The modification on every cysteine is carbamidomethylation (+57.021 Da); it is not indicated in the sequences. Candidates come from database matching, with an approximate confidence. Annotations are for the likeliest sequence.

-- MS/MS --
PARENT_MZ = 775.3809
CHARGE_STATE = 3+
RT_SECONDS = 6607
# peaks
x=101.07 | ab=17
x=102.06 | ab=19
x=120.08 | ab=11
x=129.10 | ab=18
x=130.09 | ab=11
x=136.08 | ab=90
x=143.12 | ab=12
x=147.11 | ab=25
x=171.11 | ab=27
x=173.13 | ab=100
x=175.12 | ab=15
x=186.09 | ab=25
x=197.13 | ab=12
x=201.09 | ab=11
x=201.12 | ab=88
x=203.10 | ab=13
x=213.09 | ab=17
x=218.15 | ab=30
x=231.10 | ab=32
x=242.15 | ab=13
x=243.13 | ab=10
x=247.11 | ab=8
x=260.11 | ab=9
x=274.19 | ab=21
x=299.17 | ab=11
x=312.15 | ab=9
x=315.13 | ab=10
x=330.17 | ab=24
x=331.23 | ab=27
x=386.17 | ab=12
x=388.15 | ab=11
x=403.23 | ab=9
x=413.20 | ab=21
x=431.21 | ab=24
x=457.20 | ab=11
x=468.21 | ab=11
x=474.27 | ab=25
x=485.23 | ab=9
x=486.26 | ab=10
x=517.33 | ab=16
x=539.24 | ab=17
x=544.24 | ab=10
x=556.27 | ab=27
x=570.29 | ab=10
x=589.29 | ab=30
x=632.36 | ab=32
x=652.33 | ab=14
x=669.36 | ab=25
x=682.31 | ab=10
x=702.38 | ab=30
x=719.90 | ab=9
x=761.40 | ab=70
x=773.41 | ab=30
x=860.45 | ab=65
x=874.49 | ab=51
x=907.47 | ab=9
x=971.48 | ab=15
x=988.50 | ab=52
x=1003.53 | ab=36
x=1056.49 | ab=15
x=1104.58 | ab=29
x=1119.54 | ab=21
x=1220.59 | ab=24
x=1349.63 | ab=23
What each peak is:
147.11  y1
218.15  y2
331.23  y3
517.33  y5
632.36  y6
761.40  y7
874.49  y8
1003.53  y9
1104.58  y10
171.11  b2
242.15  b3
485.23  b5
556.27  b6
669.36  b7
1056.49  b11
129.10  y1-18
130.09  y1-17
201.12  y2-17
468.21  b5-17
539.24  b6-17
652.33  b7-17
143.12  a2
186.09  internal-NA
201.09  internal-AE
203.10  internal-TE-28
213.09  internal-TE-18
231.10  internal-TE
243.13  internal-EI
299.17  internal-NAI
315.13  internal-AEN
386.17  internal-AAEN
388.15  internal-GQSD
101.07  imm. Q
102.06  imm. E
136.08  imm. Y
Proposed sequence: VAAENAIGQSDYTEIEDSVLAK via the M+1 peak [0.90]
Modified residues: none
Elemental formula: C99H159N25O39
Theoretical neutral mass: 2322.1227 Da
Intensity explained: 58%
Cleavages seen: 15 of 21
Organism: Homo sapiens
Observed mass: 2323.121 Da (M+1 peak)

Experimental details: Taxon: Homo sapiens. Recorded for this sample: method: strong cation exchange fractionation; extract: strong cation exchange peptide fraction; fraction: SCX fraction 3. Digestion protease: trypsin. The technique used to fragment the peptides was HCD.